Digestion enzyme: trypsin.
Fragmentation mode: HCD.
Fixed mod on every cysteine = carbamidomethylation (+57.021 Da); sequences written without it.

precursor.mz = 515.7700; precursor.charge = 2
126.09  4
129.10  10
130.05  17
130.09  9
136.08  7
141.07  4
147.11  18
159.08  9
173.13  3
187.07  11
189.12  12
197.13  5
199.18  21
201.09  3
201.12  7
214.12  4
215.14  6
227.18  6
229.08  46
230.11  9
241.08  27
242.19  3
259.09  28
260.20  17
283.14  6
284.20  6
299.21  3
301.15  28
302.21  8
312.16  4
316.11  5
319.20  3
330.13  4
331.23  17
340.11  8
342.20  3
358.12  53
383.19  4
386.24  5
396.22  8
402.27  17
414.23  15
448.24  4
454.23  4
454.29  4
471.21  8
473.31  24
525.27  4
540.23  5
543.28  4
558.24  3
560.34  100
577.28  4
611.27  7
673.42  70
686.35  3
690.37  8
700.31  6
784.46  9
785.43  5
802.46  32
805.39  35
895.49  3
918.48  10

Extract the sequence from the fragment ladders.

Neutral precursor mass: 1029.525 Da, from m/z 515.7700 at charge 2+.

Series: y; read from: C-terminus; start: water plus a proton (19.018):
y1 147.11: +128.09 = K
y2 260.20: +113.09 = L/I
y3 331.23: +71.03 = A
y4 402.27: +71.04 = A
y5 473.31: +71.04 = A
y6 560.34: +87.03 = S
y7 673.42: +113.08 = L/I
y8 802.46: +129.04 = E
Difference between MH+ and the last y ion: 228.07 = a mass that would fit N + N

b ions read from the N-terminal end; the starting point is a proton (1.007):
b2 229.08: +228.07 = a mass that would fit N + N
b3 358.12: +129.04 = E
b4 471.21: +113.09 = L/I
b5 558.24: +87.03 = S
b7 700.31: +142.07 = a mass that would fit A + A
Step from the final b ion to the whole peptide (MH+ - H2O): 312.21 = a mass that would fit R + R

Together the steps give [gap 228.07]ELSAAALK, with each open stretch written as its mass. Each L may be isoleucine.

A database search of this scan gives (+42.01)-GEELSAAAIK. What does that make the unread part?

- (+42.01)-GE: calculated 228.075, observed 228.07
The whole peptide comes to 1029.534 Da, against 1029.525 measured.

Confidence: 90%
Annotated peaks:
y1-H2O 129.10
y1-NH3 130.09
int(SA-H2O) 141.07
y1 147.11
int(SA) 159.08
int(LS-CO) 173.13
a2 201.09
int(LS) 201.12
int(AAA) 214.12
b2 229.08
int(SAA) 230.11
int(EE-H2O) 241.08
y2-H2O 242.19
int(EE) 259.09
y2 260.20
int(SAAA) 301.15
a3 330.13
y3 331.23
b3-H2O 340.11
b3 358.12
y4 402.27
b4 471.21
y5 473.31
b5-H2O 540.23
b5 558.24
y6 560.34
b6-H2O 611.27
y7 673.42
b7 700.31
y8-H2O 784.46
y8-NH3 785.43
y8 802.46
Probable co-eluting peptide: LLDLEETAK, 2+, precursor 516.28. Ions: b2 227.18, y3 319.20, b3 342.20, y4 448.24, y5 577.28, y6 690.37, y7 805.39, y8 918.48